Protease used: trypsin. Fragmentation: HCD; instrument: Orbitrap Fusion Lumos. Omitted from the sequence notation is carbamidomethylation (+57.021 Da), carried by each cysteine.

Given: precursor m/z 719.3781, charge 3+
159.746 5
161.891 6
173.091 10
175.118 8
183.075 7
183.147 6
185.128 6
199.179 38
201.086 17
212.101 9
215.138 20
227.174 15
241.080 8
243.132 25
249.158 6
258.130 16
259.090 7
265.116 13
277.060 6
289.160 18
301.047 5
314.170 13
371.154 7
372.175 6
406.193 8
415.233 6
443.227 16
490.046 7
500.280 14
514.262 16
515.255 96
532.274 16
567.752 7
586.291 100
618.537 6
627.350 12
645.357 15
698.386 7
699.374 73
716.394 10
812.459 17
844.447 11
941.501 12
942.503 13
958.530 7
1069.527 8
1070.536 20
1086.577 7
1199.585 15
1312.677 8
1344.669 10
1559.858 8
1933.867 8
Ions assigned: [(175.118, "y1"), (289.160, "y2"), (515.255, "y4"), (258.130, "y4++"), (586.291, "y5"), (699.374, "y6"), (812.459, "y7"), (941.501, "y8"), (1070.536, "y9"), (1199.585, "y10"), (1312.677, "y11"), (201.086, "b2"), (314.170, "b3"), (532.274, "b5"), (645.357, "b6"), (716.394, "b7"), (844.447, "b8"), (1086.577, "b10"), (1344.669, "b12"), (183.075, "b2-H2O"), (443.227, "b4-H2O"), (514.262, "b5-H2O"), (627.350, "b6-H2O"), (698.386, "b7-H2O"), (173.091, "a2"), (185.128, "AI internal"), (199.179, "LI-CO internal"), (215.138, "IE-CO internal"), (227.174, "LI internal"), (241.080, "EQ(deam)-H2O internal"), (243.132, "IE internal"), (259.090, "EQ(deam) internal"), (372.175, "IEQ(deam) internal"), (942.503, "y8 iso1")]
Top candidate: EAIFALAQIEQ(deam)ELIAPENR (almost certain, 99%)
Mods: deamidation on Q11
Formula: C96H154N24O32
Calculated mass: 2155.1161 Da
Matched intensity: 83%
Backbone bonds with an ion: 15 of 18
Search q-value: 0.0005
Neutral mass: 2155.112 Da